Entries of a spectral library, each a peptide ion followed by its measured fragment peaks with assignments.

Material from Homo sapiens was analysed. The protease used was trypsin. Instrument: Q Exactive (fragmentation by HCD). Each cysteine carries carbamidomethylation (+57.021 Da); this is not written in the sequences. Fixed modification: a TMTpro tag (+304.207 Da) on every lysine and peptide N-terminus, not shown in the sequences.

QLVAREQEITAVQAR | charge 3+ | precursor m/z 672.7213
- 175.119 [999] y1
- 158.092 [291] y1-NH3
- 230.170 [243]
- 101.071 [237] Q immonium
- 115.087 [221]
- 929.512 [213]
- 433.271 [211] b1
- 932.020 [204]
- 451.318 [192]
- 931.020 [188]
- 645.365 [176] y6
- 211.245 [175]
- 645.423 [171] b3
- 301.167 [168]
- 546.355 [166] b2
- 758.447 [161] y7
- 112.087 [160] R-NH3 immonium
- 928.509 [159]
- 246.155 [155] y2
- 110.071 [151]
- 544.319 [146] y5
- 102.055 [139] E immonium
- 459.369 [128]
- 340.160 [118]
- 211.118 [117]
- 229.129 [116] y2-NH3
- 420.240 [114]
- 305.213 [112] whole tag
- 157.108 [104] y1-H2O
- 855.535 [99] b5-NH3
- 114.066 [98]
- 136.075 [96]
- 716.461 [96] b4
- 116.070 [95]
- 211.252 [94]
- 1191.621 [92]
- 357.187 [92] y3-NH3
- 374.213 [91] y3
- 1186.604 [91]
- 233.179 [82]
- 232.176 [79]
- 1016.555 [79]
- 1074.529 [74]
- 125.924 [74]
- 426.302 [71]
- 228.133 [71]
- 339.177 [71]
- 258.108 [70]
- 1074.440 [68]
- 1355.705 [68]
- 959.622 [67]
- 110.674 [66]
- 1706.949 [66]
- 798.677 [66]
- 756.727 [64]
- 167.648 [63]
- 1145.592 [63]
- 173.092 [61]
- 757.779 [61]
- 113.071 [60]
- 922.009 [59]
- 959.200 [59]
- 772.941 [58]
- 423.279 [58]
Assignment confidence: 0.99

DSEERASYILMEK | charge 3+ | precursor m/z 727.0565
- 451.319 [999] y1
- 136.075 [767] Y immonium
- 230.170 [738]
- 420.240 [692] b1
- 636.314 [565] b3
- 711.401 [444] y3
- 580.362 [432] y2
- 211.304 [380]
- 1012.520 [332]
- 323.224 [307]
- 233.180 [268]
- 824.484 [264] y4
- 110.071 [249]
- 301.162 [239]
- 104.053 [225] M immonium
- 388.286 [218]
- 305.213 [217] whole tag
- 1012.021 [195]
- 169.133 [166]
- 1868.906 [163]
- 522.357 [144]
- 1011.516 [141]
- 459.369 [141]
- 1073.799 [128]
- 120.081 [126]
- 159.091 [119]
- 1857.882 [118]
- 880.964 [110] y12^2+i
- 110.683 [109]
- 420.260 [107]
- 1864.887 [104]
- 203.102 [104]
- 102.055 [97] E immonium
- 1010.516 [97]
- 2054.507 [96]
- 938.567 [95] y5+i
- 613.345 [92]
- 232.177 [92]
- 880.464 [91] y12^2
- 1098.175 [91]
- 562.353 [90] y2-H2O
- 115.087 [90]
- 123.574 [89]
- 239.471 [88]
- 873.926 [88]
- 2107.452 [87]
- 1741.283 [85]
- 1705.415 [84]
- 1599.794 [83] b11
- 517.760 [83]
- 507.272 [83] b2
- 956.980 [83]
- 765.352 [83] b4
- 1254.129 [83]
- 937.571 [82] y5
- 290.183 [82]
- 388.344 [81]
- 348.257 [80]
- 1015.553 [80]
- 286.002 [78]
- 173.150 [78]
- 125.933 [77]
- 431.440 [75]
- 175.155 [75]
Assignment confidence: 0.99